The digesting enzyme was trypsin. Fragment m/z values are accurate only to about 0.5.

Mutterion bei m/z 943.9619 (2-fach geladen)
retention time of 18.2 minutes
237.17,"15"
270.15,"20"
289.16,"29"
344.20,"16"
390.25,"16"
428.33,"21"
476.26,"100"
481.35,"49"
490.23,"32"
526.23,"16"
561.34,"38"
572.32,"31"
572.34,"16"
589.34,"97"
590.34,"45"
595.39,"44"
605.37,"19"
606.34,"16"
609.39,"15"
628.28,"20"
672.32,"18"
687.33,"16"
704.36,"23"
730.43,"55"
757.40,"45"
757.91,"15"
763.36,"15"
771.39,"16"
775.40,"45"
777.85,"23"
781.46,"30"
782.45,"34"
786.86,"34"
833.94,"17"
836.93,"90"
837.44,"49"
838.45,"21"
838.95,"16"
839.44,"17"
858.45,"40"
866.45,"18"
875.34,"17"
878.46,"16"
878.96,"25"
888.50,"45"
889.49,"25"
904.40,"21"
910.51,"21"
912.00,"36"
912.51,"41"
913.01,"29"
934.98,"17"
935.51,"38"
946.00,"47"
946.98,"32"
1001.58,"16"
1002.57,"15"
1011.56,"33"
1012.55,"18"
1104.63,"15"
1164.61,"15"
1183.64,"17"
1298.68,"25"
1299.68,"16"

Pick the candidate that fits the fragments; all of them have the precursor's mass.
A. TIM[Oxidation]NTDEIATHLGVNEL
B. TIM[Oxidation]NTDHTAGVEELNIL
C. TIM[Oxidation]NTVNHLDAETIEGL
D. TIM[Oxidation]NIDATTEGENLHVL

D; TIM[Oxidation]NIDATTEGENLHVL.

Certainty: 99%
Fragment annotation: 344.20 [b3-18]; 476.26 [b4]; 481.35 [y4]; 561.34 [a5]; 572.32 [b5-17]; 589.34 [b5]; 590.34 [b5 isotope]; 595.39 [y5]; 687.33 [b6-17]; 704.36 [b6]; 757.40 [b7-18]; 763.36 [y14^2+ or y7-18]; 775.40 [b7]; 781.46 [y7]; 836.93 [y15^2+]; 858.45 [b8-18]; 878.46 [b16^2+]; 910.51 [y8]; 934.98 [p-18^2+]; 1011.56 [y9]; 1012.55 [y9 isotope]; 1183.64 [y11]; 1298.68 [y12]; 1299.68 [y12 isotope]